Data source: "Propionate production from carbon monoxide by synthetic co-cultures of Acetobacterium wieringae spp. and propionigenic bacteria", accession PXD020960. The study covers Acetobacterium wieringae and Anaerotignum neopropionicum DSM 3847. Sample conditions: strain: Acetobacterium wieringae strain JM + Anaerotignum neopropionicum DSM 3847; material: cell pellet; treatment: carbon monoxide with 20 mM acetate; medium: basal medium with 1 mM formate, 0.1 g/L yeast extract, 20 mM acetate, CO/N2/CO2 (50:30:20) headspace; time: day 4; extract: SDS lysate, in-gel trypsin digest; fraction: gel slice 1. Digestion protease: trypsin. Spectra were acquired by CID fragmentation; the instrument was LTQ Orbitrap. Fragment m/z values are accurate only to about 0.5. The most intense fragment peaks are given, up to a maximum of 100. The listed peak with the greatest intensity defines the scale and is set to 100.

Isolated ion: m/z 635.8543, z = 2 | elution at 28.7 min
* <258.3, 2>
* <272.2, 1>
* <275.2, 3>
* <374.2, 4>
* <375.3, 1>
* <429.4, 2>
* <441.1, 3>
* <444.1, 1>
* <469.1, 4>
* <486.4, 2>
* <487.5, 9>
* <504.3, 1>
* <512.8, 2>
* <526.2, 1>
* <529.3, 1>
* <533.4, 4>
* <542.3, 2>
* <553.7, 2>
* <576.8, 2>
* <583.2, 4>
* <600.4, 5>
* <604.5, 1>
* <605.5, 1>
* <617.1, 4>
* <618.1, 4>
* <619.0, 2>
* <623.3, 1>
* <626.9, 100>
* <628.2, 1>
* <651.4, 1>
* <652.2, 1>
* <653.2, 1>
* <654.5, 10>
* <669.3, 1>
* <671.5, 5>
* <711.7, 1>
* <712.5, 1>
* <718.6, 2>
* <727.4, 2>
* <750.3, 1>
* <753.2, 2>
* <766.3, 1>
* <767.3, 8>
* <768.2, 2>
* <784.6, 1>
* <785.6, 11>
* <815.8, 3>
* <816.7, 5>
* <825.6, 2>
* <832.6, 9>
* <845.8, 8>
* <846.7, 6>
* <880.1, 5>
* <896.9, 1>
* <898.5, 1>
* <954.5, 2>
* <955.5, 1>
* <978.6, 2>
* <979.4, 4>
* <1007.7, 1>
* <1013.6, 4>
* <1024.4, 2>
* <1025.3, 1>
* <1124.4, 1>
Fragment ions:
- y2 +QK, 275.2
- y3 +V, 374.2
- y4 +L, 487.5
- y7 +NAL, 785.6
- y9 +DI, 1013.6
- b7-NH3, 767.3
- b9-NH3, 979.4
- y6-NH3 or b6-NH3, 654.5
- parent-H2O++, 626.9
- y3 13C, 375.3
- b7-NH3 13C, 768.2
Peptide: QEDINALLVQK (prob. 99%)
Elemental formula: C55H95N15O19; Calculated monoisotopic mass: 1269.6929 Da; Error: +0.9 ppm; Share of listed intensity explained: 55%; Backbone bonds with an ion: 5 of 10; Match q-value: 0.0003; Observed mass: 1269.694 Da; Order taken from the database: Q1-E2, D3-I4, N5-L7, Q10-K11